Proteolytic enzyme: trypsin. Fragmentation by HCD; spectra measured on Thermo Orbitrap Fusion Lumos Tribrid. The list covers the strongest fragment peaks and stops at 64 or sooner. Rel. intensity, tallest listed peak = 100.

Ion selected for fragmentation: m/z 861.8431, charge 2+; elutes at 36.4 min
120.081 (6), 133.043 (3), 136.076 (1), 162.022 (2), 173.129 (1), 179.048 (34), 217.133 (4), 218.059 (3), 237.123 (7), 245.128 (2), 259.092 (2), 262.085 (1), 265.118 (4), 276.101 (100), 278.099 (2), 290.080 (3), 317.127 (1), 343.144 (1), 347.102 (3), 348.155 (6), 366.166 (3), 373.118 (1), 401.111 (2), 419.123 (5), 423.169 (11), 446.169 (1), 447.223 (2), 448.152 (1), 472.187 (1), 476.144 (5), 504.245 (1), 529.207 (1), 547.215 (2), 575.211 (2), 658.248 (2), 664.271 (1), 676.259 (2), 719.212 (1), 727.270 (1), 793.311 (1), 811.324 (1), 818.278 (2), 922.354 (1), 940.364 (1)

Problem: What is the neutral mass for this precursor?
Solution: The expression (m/z − 1.00728) × 2 evaluates to 1721.672 Da.

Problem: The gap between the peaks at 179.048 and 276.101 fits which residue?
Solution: The observed gap, 97.053, agrees with the residue mass of proline (P), 97.053.

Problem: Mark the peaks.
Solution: 276.101 [y2], 179.048 [y1], 423.169 [y3], 237.123 [a2], 120.081 [imm(F)], 348.155 [b3-H2O], 419.123 [int(C(cam)EE)], 476.144 [int(GC(cam)EE)], 265.118 [b2], 217.133 [int(FP-CO)], 290.080 [int(C(cam)E)], 133.043 [imm(C(cam))], 347.102 [int(GC(cam)E)], 366.166 [b3], 218.059 [int(GC(cam))], 447.223 [b4-H2O], 245.128 [int(FP)], 259.092 [int(EE)], 401.111 [int(C(cam)EE-H2O)], 446.169 [int(VGC(cam)E)], 317.127 [int(VGC(cam))], 922.354 [b8-H2O], 793.311 [b7-H2O], 136.076 [imm(Y)], 262.085 [int(C(cam)T)], 811.324 [b7], 940.364 [b8], 664.271 [b6-H2O], 504.245 [b5-H2O]

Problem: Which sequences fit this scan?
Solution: TYTVGC(cam)EEC(cam)TVFPC(cam) (0.99)

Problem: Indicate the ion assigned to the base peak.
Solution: m/z 276.101 is y2: the last 2 residues (PC), charge 1+.

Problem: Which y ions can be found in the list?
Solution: y1, y2 and y3.

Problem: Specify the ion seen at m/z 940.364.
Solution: The peak at m/z 940.364 is b8: the first 8 residues (TYTVGCEE), charge 1+.